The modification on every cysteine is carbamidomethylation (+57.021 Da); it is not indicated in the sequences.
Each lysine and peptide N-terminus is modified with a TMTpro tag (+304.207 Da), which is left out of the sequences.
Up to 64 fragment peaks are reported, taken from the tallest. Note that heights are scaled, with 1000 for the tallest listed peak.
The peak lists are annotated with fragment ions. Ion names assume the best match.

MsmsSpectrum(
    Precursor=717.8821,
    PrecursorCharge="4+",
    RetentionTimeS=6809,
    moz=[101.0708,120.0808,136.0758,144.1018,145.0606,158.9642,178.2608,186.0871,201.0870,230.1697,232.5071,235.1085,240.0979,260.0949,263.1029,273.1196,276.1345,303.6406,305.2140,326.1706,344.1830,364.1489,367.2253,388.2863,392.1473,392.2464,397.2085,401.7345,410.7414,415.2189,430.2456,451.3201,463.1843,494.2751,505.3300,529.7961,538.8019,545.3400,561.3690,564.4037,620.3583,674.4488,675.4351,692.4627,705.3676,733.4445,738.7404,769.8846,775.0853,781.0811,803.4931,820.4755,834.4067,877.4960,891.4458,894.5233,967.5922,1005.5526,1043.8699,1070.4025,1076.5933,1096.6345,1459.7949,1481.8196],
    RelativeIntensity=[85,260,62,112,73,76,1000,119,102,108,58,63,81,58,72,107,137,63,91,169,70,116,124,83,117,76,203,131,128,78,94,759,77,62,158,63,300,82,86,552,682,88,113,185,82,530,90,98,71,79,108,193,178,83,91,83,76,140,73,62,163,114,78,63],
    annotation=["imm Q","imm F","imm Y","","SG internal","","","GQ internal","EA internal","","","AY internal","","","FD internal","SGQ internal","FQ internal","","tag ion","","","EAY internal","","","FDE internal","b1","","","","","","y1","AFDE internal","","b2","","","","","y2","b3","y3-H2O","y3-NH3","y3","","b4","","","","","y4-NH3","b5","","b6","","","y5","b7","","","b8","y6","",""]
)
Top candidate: SLDLSGQAFDEAYAEFQQLK
Probability correct: 99%
Other contenders: none in contention
Formula: C117[13C]14H200N26[15N]4O41; Share of listed intensity explained: 56%; Protein: Myomesin 2 (Myom2, Q14BI5); Location: 1315-1334; Protein's organism: Mus musculus; Neutral mass: 2867.499 Da

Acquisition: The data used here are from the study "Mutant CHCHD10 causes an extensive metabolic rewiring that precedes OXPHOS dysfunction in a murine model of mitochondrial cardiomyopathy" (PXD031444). Biological source: Mus musculus. Experimental condition: material: heart. The proteins had been digested by trypsin. The mass spectrometer used was Orbitrap Fusion Lumos, with HCD as the fragmentation method.